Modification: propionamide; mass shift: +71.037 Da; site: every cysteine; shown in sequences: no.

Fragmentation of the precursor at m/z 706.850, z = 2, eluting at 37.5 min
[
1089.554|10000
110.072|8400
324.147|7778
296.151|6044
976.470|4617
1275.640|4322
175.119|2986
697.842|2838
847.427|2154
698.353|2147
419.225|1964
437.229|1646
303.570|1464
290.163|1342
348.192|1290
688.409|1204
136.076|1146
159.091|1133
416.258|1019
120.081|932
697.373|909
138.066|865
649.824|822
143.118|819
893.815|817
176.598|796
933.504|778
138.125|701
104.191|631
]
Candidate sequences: {"HWLENSTEIQR": "very high"}
Molecular formula: C61H93N19O20
Monoisotopic mass: 1411.6844 Da
Matched intensity: 74%
Backbone bonds with an ion: 6 of 10
Source protein: Aspartoacylase (ASPA, P46446)
Residues: 33-43
Protein's organism: Bos taurus
Neutral mass: 1411.685 Da
Explained peaks:
175.12,y(1) +R
416.26,y(3) +IQ
847.43,y(7)
976.47,y(8) +E
1089.55,y(9) +L
1275.64,y(10) +W
324.15,b(2) +HW
437.23,b(3) +L
296.15,a(2)
697.84,p-H2O++
110.07,H immonium
159.09,W immonium

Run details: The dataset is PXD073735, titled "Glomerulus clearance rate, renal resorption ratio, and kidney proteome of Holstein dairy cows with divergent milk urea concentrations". The sample was sourced from Bos taurus. Sample details: strain: German Holstein; material: kidney cortex and medulla; medium: total mixed ration, 15% crude protein. The sample was digested using trypsin. Which instrument? Q Exactive HF.